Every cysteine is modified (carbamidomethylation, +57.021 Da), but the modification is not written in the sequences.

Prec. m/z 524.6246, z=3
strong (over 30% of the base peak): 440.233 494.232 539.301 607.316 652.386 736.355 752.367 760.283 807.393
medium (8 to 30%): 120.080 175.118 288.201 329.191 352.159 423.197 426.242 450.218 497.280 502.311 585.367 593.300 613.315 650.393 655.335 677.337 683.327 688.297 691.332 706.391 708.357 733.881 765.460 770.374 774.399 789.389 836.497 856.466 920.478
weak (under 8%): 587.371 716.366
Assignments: 175.118: y1 +R; 440.233: y3 +QH; 539.301: y4 +V; 652.386: y5 +L; 765.460: y6 +L; 836.497: y7 +A; 352.159: b3 +DVH; 423.197: b4 +A; 494.232: b5 +A; 607.316: b6 +L; 736.355: b7 +E; 807.393: b8 +A; 920.478: b9 +L; 789.389: b8-H2O
First choice: DVHAALEALLVQHR [secure]
Mods: none | Formula: C69H114N22O20 | Intensity explained: 57% | Bond coverage: 10 of 13 | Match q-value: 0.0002

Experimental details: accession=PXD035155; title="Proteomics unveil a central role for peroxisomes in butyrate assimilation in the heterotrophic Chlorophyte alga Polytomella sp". This one is from Polytomella sp. SAG 198.80. Recorded for this sample: strain: SAG 198.80; material: cells; medium: HAP medium with acetate (1 gC/L); time: exponential growth phase. The digestion used trypsin. Recorded on Q Exactive HF.